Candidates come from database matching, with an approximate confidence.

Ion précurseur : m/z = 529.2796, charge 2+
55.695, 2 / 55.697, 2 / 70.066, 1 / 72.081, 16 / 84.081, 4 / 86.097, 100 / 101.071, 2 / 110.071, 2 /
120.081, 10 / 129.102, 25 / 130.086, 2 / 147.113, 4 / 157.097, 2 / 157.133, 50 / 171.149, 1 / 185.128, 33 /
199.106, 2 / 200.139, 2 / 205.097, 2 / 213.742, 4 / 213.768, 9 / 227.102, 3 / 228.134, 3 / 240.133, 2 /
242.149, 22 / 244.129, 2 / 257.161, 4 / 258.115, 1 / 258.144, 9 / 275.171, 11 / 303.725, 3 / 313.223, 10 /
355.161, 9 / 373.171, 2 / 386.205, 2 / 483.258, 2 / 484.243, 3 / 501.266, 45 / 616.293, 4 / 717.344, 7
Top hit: LAGVTDPEQK
Chance of being right: 99%
Modifications: none | Molecular formula: C45H76N12O17 | Precursor error: -0.5 ppm | Cleavages seen: 7 of 9 | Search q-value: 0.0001 | Species: Fructobacillus tropaeoli | Measured neutral mass: 1056.545 Da
Peaks accounted for: {"86.097": "immonium L/I", "157.133": "a2", "501.266": "y4", "185.128": "b2", "129.102": "y1-H2O", "242.149": "b3", "72.081": "immonium V", "275.171": "y2", "355.161": "internal PEQ", "258.144": "y2-NH3", "717.344": "y6", "257.161": "y2-H2O", "147.113": "y1", "84.081": "immonium K-NH3", "616.293": "y5", "484.243": "y4-NH3", "227.102": "internal PE", "228.134": "internal AGV", "157.097": "internal GV", "386.205": "y3-H2O", "199.106": "internal PE-CO", "373.171": "internal GVTD", "101.071": "immonium Q", "483.258": "y4-H2O", "130.086": "y1-NH3", "70.066": "immonium P"}

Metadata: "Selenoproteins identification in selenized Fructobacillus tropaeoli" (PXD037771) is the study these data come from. The sample was obtained from Fructobacillus tropaeoli. The proteins underwent trypsin digestion. Instrument = Q Exactive HF; fragmentation = HCD.